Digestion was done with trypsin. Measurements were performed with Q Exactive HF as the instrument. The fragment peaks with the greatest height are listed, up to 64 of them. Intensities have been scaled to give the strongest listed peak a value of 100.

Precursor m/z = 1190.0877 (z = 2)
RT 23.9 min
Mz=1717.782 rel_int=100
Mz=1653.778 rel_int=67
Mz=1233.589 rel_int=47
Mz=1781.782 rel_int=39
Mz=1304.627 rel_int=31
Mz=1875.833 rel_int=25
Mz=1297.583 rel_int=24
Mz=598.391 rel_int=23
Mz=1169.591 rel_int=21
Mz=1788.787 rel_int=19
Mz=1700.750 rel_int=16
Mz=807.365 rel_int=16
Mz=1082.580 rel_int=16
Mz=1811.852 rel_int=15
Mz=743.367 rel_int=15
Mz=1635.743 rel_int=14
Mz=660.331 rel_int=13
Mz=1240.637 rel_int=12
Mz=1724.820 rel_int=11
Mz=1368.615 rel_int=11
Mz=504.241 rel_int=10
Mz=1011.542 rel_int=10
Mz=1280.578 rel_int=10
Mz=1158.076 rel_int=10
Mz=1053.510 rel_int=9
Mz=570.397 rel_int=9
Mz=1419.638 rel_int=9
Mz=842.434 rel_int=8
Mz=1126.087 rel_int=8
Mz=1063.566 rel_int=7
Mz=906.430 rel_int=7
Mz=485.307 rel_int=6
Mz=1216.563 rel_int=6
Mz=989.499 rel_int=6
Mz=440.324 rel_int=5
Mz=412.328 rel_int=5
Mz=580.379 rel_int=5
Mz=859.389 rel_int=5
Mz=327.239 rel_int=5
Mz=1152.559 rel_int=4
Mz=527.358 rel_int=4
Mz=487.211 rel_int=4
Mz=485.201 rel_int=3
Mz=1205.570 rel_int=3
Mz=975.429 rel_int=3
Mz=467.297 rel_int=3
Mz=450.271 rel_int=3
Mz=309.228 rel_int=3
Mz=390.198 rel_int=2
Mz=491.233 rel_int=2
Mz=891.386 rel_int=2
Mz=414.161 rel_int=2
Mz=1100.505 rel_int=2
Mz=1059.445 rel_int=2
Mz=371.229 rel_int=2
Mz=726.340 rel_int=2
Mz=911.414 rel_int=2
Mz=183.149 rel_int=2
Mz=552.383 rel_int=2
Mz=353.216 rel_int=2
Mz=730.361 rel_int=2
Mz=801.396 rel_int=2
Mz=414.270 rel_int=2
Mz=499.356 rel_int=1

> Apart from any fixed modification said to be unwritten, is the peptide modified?
Yes. Modification entry: oxidation on M13 and oxidation on M16.

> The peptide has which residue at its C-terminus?
K, lysine.

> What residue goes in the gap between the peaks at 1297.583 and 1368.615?
Delta = 71.032; match: alanine (A) (residue mass 71.037).

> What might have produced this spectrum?
1. KVVISAPSNDAPM[+15.9949]FVM[+15.9949]GVNNEK (confidence 99%)

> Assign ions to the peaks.
b3-H2O 309.228
b3 327.239
internal VISA 371.229
y3 390.198
a4 412.328
internal PSND 414.161
b4 440.324
internal PSNDA 485.201
y4-NH3 487.211
internal PM[+15.9949]FV 491.233
a5 499.356
y4 504.241
b5 527.358
a6 570.397
b6-H2O 580.379
b6 598.391
y6 660.331
y7-CH4SO 743.367
y7 807.365
y8-CH4SO 842.434
y16-CH4SO²⁺ 859.389
y16²⁺ 891.386
y8 906.430
y9-CH4SO 989.499
b10 1011.542
y9 1053.510
b11 1082.580
y11-CH4SO 1233.589
y11-NH3 1280.578
y11 1297.583
y12-CH4SO 1304.627
y12 1368.615
y16-CH4SO 1717.782
y16 1781.782